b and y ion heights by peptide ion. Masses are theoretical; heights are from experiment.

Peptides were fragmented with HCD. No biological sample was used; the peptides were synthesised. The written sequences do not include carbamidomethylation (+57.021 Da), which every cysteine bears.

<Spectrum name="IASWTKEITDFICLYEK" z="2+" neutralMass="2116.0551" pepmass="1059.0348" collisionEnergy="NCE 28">
<peak_mz>147.113 185.128 272.160 276.155 439.219 552.303 646.830 712.333 779.895 783.387 816.425 825.417 830.419 923.458 929.509 966.974 972.486 1002.493 1087.513 1145.584 1188.561 1292.652 1301.645 1405.736 1430.687 1558.782 1659.830 1678.851</peak_mz>
<height>19 17 37 18 57 25 14 59 24 18 62 16 21 20 41 83 50 38 40 34 93 19 61 36 100 54 22 17</height>
<assignment>"y1" "b2" "b3" "y2" "y3" "y4" "b11^2" "y5" "y12^2" "b13^2" "b7" "y6" "y13^2" "y14^2" "b8" "y15^2" "y7" "y16^2" "y8" "b10" "y9" "b11" "y10" "b12" "y11" "y12" "y13" "b14"</assignment>
</Spectrum>

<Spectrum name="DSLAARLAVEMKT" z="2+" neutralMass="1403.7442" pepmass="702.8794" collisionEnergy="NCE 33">
<peak_mz>120.066 203.066 248.160 316.150 379.201 387.187 399.727 508.244 513.783 607.312 614.326 643.350 645.366 678.349 727.410 798.447 897.515 1018.571 1026.558 1089.609 1157.598</peak_mz>
<height>19 5 34 6 15 5 2 6 3 4 10 9 9 10 7 20 35 6 100 6 59</height>
<assignment>"y1" "b2" "y2" "b3" "y3" "b4" "b8^2" "y4" "b10^2" "y5" "b6" "b12^2" "y12^2" "y6" "b7" "b8" "b9" "y9" "b10" "y10" "b11"</assignment>
</Spectrum>

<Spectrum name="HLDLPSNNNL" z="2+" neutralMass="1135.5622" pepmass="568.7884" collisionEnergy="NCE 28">
<peak_mz>132.102 251.150 366.177 446.220 479.261 576.314 658.315 663.346 777.389 891.432 1005.475</peak_mz>
<height>93 21 28 14 100 13 16 27 33 28 55</height>
<assignment>"y1" "b2" "b3" "b8^2" "b4" "b5" "y6" "b6" "b7" "b8" "b9"</assignment>
</Spectrum>

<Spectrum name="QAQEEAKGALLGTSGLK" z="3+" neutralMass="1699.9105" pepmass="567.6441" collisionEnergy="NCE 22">
<peak_mz>147.113 200.103 328.162 338.205 394.747 404.250 457.222 513.764 522.824 558.343 562.320 570.306 586.247 598.817 622.864 657.284 675.404 687.385 751.415 786.933 788.488 916.546 1026.521</peak_mz>
<height>1 4 1 6 4 1 1 2 1 7 100 7 1 1 5 1 17 10 13 3 4 2 1</height>
<assignment>"y1" "b2" "b3" "y7^2" "y8^2" "y4" "b9^2" "b10^2" "y11^2" "y12^2" "y6" "b11^2" "b5" "b12^2" "y13^2" "b6" "y7" "y14^2" "y15^2" "y16^2" "y8" "y10" "b10"</assignment>
</Spectrum>

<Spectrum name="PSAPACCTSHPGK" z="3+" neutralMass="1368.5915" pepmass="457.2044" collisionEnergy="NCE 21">
<peak_mz>147.113 185.092 204.134 256.129 263.143 301.187 313.666 353.182 393.682 424.219 438.246 473.697 509.216 525.278 535.213 557.742 584.250 593.261 612.250 626.326 636.777 744.280 786.356 932.360 946.387 1017.424</peak_mz>
<height>3 16 4 16 2 52 4 5 9 23 5 13 3 20 35 100 13 53 3 34 59 3 32 3 4 1</height>
<assignment>"y1" "b2" "y2" "b3" "y5^2" "y3" "y6^2" "b4" "y7^2" "b5" "y4" "y8^2" "y9^2" "y5" "b10^2" "y10^2" "b6" "y11^2" "b12^2" "y6" "y12^2" "b7" "y7" "b9" "y8" "y9"</assignment>
</Spectrum>

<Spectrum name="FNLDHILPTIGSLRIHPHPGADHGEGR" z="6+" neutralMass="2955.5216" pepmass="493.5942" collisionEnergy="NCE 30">
<peak_mz>175.119 181.095 232.140 262.119 278.135 299.139 314.148 335.649 344.825 361.183 370.690 371.167 377.176 399.678 418.204 448.204 516.734 555.263 565.260 579.296 598.303 627.289 635.998 669.680 702.031 740.373 798.349 853.457 895.402 896.951</peak_mz>
<height>4 4 12 10 9 10 2 1 4 3 2 4 18 11 25 100 4 21 11 4 33 21 24 25 18 14 10 4 29 4</height>
<assignment>"y1" "y3^2" "y2" "b2" "y5^2" "y9^3" "b5^2" "y6^2" "y10^3" "y3" "b6^2" "y7^2" "y11^3" "y8^2" "y4" "y9^2" "y10^2" "y5" "y11^2" "y16^3" "y17^3" "b5" "y18^3" "y19^3" "y20^3" "b6" "y8" "b7" "y9" "y17^2"</assignment>
</Spectrum>

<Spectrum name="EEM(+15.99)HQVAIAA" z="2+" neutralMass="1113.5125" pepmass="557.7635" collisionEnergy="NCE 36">
<peak_mz>161.092 259.092 274.176 336.126 385.661 406.128 421.179 428.721 543.187 671.245 770.314 841.351 954.435</peak_mz>
<height>66 4 3 6 11 4 6 53 14 48 48 100 8</height>
<assignment>"y2" "b2" "y3" "b5^2" "b6^2" "b3" "b7^2" "y8^2" "b4" "b5" "b6" "b7" "b8"</assignment>
</Spectrum>

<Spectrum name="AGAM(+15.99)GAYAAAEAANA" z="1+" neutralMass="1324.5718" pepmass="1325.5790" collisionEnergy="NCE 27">
<peak_mz>347.138 404.160 475.197 617.289 638.260 688.326 709.297 780.334 851.372 851.389 980.414 1051.451 1236.531</peak_mz>
<height>17 28 39 24 59 15 78 74 30 30 100 61 60</height>
<assignment>"b4" "b5" "b6" "y7" "b7" "y8" "b8" "b9" "b10" "y9" "b11" "b12" "b14"</assignment>
</Spectrum>

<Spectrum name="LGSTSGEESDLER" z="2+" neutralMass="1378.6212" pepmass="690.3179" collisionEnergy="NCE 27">
<peak_mz>171.113 175.119 258.145 417.246 619.305 633.776 748.347 877.390 934.411 1021.443 1122.491 1209.523 1266.544</peak_mz>
<height>23 10 19 18 34 28 30 20 90 100 32 26 22</height>
<assignment>"b2" "y1" "b3" "y3" "y5" "y12^2" "y6" "y7" "y8" "y9" "y10" "y11" "y12"</assignment>
</Spectrum>

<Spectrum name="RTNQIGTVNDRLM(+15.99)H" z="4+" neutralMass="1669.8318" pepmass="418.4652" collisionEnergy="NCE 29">
<peak_mz>156.077 186.603 250.632 258.156 303.112 335.685 372.199 401.187 419.222 435.743 450.721 500.258 529.756 572.297 586.298 613.342 687.324 801.367 900.436</peak_mz>
<height>68 3 8 9 3 1 33 5 8 2 13 100 52 3 4 2 5 16 4</height>
<assignment>"y1" "b3^2" "b4^2" "b2" "y2" "b6^2" "b3" "y6^2" "b11^3" "b8^2" "y7^2" "b4" "y9^2" "y4" "y10^2" "b5" "y5" "y6" "y7"</assignment>
</Spectrum>